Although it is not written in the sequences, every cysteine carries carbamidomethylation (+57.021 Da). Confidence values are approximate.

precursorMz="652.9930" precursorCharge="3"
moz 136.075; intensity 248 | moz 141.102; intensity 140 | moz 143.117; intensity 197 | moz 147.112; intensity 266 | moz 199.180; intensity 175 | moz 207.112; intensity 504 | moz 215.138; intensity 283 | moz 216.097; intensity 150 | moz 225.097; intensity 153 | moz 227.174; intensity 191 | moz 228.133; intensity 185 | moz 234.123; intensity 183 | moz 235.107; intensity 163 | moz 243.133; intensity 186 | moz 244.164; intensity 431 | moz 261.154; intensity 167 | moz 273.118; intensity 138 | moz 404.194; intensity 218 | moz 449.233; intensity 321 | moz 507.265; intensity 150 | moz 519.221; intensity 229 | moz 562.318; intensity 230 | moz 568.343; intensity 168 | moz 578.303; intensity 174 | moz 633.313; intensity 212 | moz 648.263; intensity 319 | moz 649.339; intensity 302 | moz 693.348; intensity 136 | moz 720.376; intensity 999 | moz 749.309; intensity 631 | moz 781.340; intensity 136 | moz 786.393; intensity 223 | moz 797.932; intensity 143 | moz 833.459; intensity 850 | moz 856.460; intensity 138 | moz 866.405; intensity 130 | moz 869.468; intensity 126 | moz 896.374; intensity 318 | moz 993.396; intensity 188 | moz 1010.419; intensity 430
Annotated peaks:
  147.112 y_1
  244.164 y_2
  404.194 y_3
  519.221 y_4
  648.263 y_5
  749.309 y_6
  896.374 y_7
  1010.419 y_8
  228.133 b_2
  507.265 b_5
  578.303 b_6
  649.339 b_7
  720.376 b_8
  833.459 b_9
  993.396 y_8-17
  199.180 internal LI-28
  227.174 internal LI
Peptide: VQAHAAAALINFTEDCPK via the M+1 peak
Posterior probability: 0.90
Modified residues: only the fixed ones
Formula: C85H134N24O27S
Calculated monoisotopic mass: 1954.9571 Da
Backbone bonds with an ion: 14 of 17
Order not shown by the fragments: V1-Q2, A3-A5

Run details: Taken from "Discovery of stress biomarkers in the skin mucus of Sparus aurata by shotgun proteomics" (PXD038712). This sample is of Sparus aurata origin. Conditions of this sample: material: skin mucus; treatment: hypoxia. Protease used: trypsin. MS/MS acquired on Q Exactive.